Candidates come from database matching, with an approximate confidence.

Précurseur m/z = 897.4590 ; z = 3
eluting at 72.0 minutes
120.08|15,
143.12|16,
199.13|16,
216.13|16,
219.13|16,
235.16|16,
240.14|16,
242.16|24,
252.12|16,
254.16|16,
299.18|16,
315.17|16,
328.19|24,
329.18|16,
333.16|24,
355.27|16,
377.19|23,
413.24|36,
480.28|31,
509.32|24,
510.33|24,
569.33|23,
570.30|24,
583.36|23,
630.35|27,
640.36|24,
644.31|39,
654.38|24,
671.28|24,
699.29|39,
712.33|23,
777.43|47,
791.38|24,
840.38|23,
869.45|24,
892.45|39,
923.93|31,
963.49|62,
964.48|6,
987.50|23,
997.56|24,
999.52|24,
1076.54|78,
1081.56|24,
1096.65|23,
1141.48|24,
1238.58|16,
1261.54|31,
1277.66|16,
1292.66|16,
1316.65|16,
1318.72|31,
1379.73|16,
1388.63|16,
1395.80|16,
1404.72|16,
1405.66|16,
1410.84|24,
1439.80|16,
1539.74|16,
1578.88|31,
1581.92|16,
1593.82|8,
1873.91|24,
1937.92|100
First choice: VVELAGLAPGPFC(cam)GM(ox)VLADFGAEVVR (0.90)
Chemical formula: C121H192N30O35S2 | Calculated mass: 2689.3608 Da | Error: -2.1 ppm | Explained intensity: 24% | Bonds covered: 8 of 25 | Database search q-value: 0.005 | Precursor neutral mass: 2689.355 Da
Peak identities: 630.35: y6; 777.43: y7; 892.45: y8; 963.49: y9; 1539.74: y14; 1937.92: y18; 328.19: b3; 569.33: b6; 413.24: int(VELA); 120.08: Imm-F

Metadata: The peptides result from digestion with trypsin.